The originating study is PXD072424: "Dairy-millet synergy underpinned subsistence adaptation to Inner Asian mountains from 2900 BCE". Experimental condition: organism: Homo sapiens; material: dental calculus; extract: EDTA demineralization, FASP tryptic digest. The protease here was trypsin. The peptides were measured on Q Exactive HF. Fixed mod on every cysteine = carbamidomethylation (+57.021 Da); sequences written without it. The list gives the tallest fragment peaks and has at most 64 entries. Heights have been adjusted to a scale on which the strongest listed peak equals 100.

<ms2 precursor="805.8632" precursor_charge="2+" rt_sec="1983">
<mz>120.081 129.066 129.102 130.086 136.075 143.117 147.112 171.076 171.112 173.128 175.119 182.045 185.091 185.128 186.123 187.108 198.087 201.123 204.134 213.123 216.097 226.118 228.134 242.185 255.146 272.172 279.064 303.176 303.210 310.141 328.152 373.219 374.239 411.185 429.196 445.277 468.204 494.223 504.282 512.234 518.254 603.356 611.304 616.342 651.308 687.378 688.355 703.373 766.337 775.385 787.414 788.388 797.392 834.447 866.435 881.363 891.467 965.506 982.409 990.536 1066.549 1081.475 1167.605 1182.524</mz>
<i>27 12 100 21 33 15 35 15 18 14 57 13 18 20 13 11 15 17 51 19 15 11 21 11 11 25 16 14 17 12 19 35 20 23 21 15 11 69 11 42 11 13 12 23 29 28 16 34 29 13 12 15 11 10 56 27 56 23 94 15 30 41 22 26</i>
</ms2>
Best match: DM(+15.99)DNEVGFGGQAAVGK, probability 0.99
Elemental formula: C66H103N19O26S
Calculated mass: 1609.7042 Da
Precursor mass error: +4.7 ppm
Matched intensity: 25%
Cleavages seen: 8 of 15
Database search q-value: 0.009
Neutral mass: 1609.712 Da
Residues whose order the peaks leave open: D1-E5, G9-Q11, A13-V14
Fragment matches: 129.102 [y1-H2O] | 891.467 [y10] | 204.134 [y2] | 147.112 [y1] | 687.378 [y8] | 120.081 [imm F] | 130.086 [y1-NH3] | 374.239 [y4] | 445.277 [y5] | 990.536 [y11] | 186.123 [y2-H2O] | 187.108 [y2-NH3] | 834.447 [y9]